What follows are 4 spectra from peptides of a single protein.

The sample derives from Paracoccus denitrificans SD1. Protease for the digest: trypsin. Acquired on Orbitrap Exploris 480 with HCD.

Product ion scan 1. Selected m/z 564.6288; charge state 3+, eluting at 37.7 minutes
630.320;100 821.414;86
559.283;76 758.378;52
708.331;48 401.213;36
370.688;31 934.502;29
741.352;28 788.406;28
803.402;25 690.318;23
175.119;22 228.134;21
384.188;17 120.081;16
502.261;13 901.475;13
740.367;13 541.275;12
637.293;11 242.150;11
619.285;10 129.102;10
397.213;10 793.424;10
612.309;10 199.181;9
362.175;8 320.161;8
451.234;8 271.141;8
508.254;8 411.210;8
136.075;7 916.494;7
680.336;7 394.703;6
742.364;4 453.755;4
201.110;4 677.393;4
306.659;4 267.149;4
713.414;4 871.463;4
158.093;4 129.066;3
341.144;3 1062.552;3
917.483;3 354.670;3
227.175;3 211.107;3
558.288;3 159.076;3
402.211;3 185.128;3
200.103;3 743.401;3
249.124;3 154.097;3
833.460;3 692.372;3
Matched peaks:
y1 175.119
y3 401.213
y3^2 201.110
y4 502.261
y5 559.283
y6 630.320
y7 758.378
y8 871.463
b4 508.254
b5 637.293
b6 708.331
b6^2 354.670
b7 821.414
b7^2 411.210
b8 934.502
b9 1062.552
y1-NH3 158.093
y3-NH3 384.188
y5-H2O 541.275
y5-H2O^2 271.141
y6-H2O 612.309
y6-H2O^2 306.659
y7-H2O 740.367
y7-NH3 741.352
y7-H2O^2 370.688
b5-H2O 619.285
b6-H2O 690.318
b7-H2O 803.402
b8-H2O 916.494
a6 680.336
a7 793.424
internal AG 129.066
internal GT 159.076
internal AL 185.128
internal LI-CO 199.181
internal QA 200.103
internal LI 227.175
internal QL 242.150
Proposed sequence: EQLHEALIQAGTPER
Certainty: 99%

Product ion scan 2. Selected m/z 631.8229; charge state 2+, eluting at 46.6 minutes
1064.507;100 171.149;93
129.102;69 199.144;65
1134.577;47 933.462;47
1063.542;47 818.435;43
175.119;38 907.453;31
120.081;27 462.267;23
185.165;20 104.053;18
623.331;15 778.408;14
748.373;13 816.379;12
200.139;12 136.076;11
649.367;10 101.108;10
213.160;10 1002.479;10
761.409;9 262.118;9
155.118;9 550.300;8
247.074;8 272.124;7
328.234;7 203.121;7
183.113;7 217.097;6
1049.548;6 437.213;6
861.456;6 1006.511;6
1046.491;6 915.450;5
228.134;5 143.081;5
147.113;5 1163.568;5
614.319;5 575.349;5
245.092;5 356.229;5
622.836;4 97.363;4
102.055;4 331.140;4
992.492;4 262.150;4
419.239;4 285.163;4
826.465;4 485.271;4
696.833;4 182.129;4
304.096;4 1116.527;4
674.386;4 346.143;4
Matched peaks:
y1 175.119
y2 262.150
y4 462.267
y5 575.349
y7 761.409
y8 818.435
y9 933.462
y10 1064.507
y11 1163.568
b2 199.144
y9-H2O 915.450
y10-H2O 1046.491
a2 171.149
internal MD 247.074
internal MDG 304.096
internal VMD 346.143
immonium E 102.055
immonium M 104.053
Proposed sequence: VVMDGEGISLSR
Certainty: 99%
Likely interfering peptide: KAGVEEVIFDR [z=2] - b2 200.139, b4 356.229, y3 437.213, b5 485.271, y4 550.300, y5 649.367, y6 778.408, b8 826.465, y7 907.453, y9 1063.542, y10 1134.577

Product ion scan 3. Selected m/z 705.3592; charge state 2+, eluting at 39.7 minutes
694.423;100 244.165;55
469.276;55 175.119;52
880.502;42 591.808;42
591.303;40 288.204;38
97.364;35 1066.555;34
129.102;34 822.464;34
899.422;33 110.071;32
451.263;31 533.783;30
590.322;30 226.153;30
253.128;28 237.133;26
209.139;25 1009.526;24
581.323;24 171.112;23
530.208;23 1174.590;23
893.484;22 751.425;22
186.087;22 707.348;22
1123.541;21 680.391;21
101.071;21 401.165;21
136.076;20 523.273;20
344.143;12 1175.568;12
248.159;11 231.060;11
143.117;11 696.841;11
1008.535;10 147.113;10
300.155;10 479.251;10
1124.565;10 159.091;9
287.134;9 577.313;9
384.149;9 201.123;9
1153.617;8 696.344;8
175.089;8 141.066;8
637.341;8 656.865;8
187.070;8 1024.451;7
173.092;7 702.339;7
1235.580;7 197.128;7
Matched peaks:
y1 147.113
y2 244.165
y5 469.276
y7 694.423
y8 880.502
y10 1066.555
y10^2 533.783
y11^2 590.322
b2 231.060
b3 344.143
b4 401.165
b5 530.208
y1-H2O 129.102
y2-H2O 226.153
y11-H2O^2 581.323
parent-H2O^2 696.344
parent-NH3^2 696.841
internal LGE 300.155
internal PKPGA 451.263
immonium W 159.091
Proposed sequence: DDLGEWPKPGAPK
Certainty: 99%

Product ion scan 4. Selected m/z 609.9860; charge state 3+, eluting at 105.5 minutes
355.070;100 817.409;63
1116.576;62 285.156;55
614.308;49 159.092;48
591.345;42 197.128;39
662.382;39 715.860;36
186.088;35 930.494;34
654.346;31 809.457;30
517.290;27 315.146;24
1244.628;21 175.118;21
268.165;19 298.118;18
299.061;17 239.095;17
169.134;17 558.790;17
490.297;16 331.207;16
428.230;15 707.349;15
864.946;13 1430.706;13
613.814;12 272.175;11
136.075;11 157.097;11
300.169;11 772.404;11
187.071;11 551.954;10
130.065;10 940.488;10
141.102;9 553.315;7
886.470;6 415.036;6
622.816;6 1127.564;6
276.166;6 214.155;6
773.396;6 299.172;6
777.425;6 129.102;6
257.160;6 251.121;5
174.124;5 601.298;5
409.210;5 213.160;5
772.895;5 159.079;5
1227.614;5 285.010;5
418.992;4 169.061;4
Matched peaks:
y1 175.118
y3 331.207
y4 517.290
y5 654.346
y6 817.409
y6^2 409.210
y7 930.494
y8 1116.576
y8^2 558.790
y9 1244.628
y9^2 622.816
y10 1430.706
y10^2 715.860
y11^2 772.404
y13^2 864.946
b2 157.097
b3 285.156
y9-NH3 1227.614
y9-NH3^2 614.308
y10-NH3^2 707.349
a2 129.102
a3 257.160
internal GQ 186.088
internal IW-CO 272.175
internal GQI 299.172
internal IW 300.169
internal WQ 315.146
internal QIW 428.230
immonium Y 136.075
immonium W 159.092
Proposed sequence: VGQIWQWIYHWGVR
Certainty: 99%

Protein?
Dual-specificity RNA methyltransferase RlmN (rlmN, A1B4Z8).

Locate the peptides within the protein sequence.
EQLHEALIQAGTPER (31-45), VGQIWQWIYHWGVR (51-64), DDLGEWPKPGAPK (167-179), VVMDGEGISLSR (209-220).

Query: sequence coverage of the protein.
They account for 54 of the protein's 391 residues (14%).